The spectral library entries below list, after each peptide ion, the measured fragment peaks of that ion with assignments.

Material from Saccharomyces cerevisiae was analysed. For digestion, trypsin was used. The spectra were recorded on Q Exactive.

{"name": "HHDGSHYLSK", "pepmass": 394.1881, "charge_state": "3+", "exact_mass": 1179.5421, "moz": [83.061,84.045,84.081,85.065,86.097,87.056,88.040,101.071,102.055,110.072,121.258,129.102,130.086,136.076,138.065,147.113,158.093,175.119,187.109,199.107,200.139,202.109,216.134,234.146,249.159,253.093,253.609,258.098,262.151,267.606,275.125,277.156,313.134,322.140,327.131,336.136,347.229,349.136,366.168,377.178,396.205,403.668,417.667,474.205,492.208,492.273,501.741,510.291,516.193,522.251,534.205,557.348,574.291,653.253,671.260,697.271,811.989], "RelativeIntensity": [2,6,56,2,24,6,7,2,2,100,1,54,19,33,2,17,2,3,2,3,8,2,6,20,2,7,2,7,14,2,13,2,2,18,6,20,3,2,2,3,2,6,9,2,11,2,2,8,9,2,11,3,2,2,9,2,2], "ion": ["","","K-NH3 immonium","","L/I immonium","","D immonium","","","H immonium","","y1-H2O","y1-NH3","Y immonium","b2^2+","y1","","","","","","","y2-H2O","y2","YL-CO internal","HD internal","","","","b5^2+","b2","YL internal","","","b6-H2O^2+","b6^2+","y3","","","","y7^2+","","b7^2+","b8^2+","","","","y4","b5-H2O","y9^2+","b5","","","b6-H2O","b6","",""]}
Probability correct: 99%

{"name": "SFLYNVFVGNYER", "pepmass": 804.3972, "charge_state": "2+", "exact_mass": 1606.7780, "moz": [120.081,129.065,129.102,130.086,136.075,144.076,147.112,172.071,175.118,187.143,200.102,201.123,207.112,215.138,235.106,240.097,242.148,249.159,251.150,254.150,257.123,260.196,266.076,278.113,283.103,300.129,330.181,348.191,351.165,368.192,377.180,396.186,397.254,413.213,511.296,565.305,581.265,626.326,638.286,734.365,737.356,739.405,852.486,884.423,919.454,965.453,966.515,967.537,983.491,990.471,1047.530,1063.554,1080.566,1081.580,1097.531,1176.638,1177.639,1193.666,1194.667,1260.594,1306.738,1307.744,1373.684,1374.664], "RelativeIntensity": [33,11,27,14,34,12,15,42,17,15,5,9,60,6,52,15,5,6,9,5,6,5,6,13,39,81,5,27,10,14,6,18,5,36,13,5,5,18,50,5,33,14,12,100,5,9,6,10,34,6,5,12,26,35,47,9,16,25,34,40,10,15,12,5], "ion": ["F immonium","","","","Y immonium","GN-CO internal","","GN internal","y1","","","","a2","","b2","","","","","","","","","YN internal","","","b3-H2O","b3","","","YNV internal","","","","","","y4","","y5","","y6","","","y7","","","","","y8","","","","","","y9","","","","","y10","","","y11",""]}
Probability correct: 99%

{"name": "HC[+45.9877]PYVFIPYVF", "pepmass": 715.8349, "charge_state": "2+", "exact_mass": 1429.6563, "moz": [110.071,120.081,129.102,136.075,147.112,166.086,171.076,199.180,201.123,211.064,211.143,229.119,233.128,233.165,235.143,244.092,247.142,259.068,261.122,263.138,265.153,287.062,325.186,332.195,355.125,360.191,374.207,397.161,398.216,400.146,410.120,433.239,434.130,453.703,473.277,479.267,507.257,509.187,519.182,525.268,546.320,547.188,548.177,592.347,618.249,620.339,646.245,656.255,757.401,765.317,769.336,789.395,793.313,807.321,828.427,829.418,878.401,888.388,904.434,906.395,1024.430,1053.418,1138.513,1166.505], "RelativeIntensity": [8,36,5,9,2,17,1,3,1,5,3,1,71,2,8,1,1,4,100,7,21,26,3,12,3,46,1,7,4,2,4,3,1,4,1,8,15,5,1,14,1,6,1,4,8,9,30,6,8,8,6,3,70,3,7,1,17,1,6,71,1,3,3,11], "ion": ["H immonium","F immonium","","Y immonium","","y1","","","","","IP internal","","PY-CO internal","","YV-CO internal","","y2-H2O","a2","PY internal","YV internal","y2","b2","","","","PYV internal","IPY internal","b6^2+","","","C[+45.9877]PY internal","","","b7^2+","IPYV internal","","y4-H2O","C[+45.9877]PYV internal","","y4","","","","","a5","PYVFI internal","b5","","","a6","","","b6","","","","a7","b7-H2O","","b7","","","a9","b9"]}
Probability correct: 99%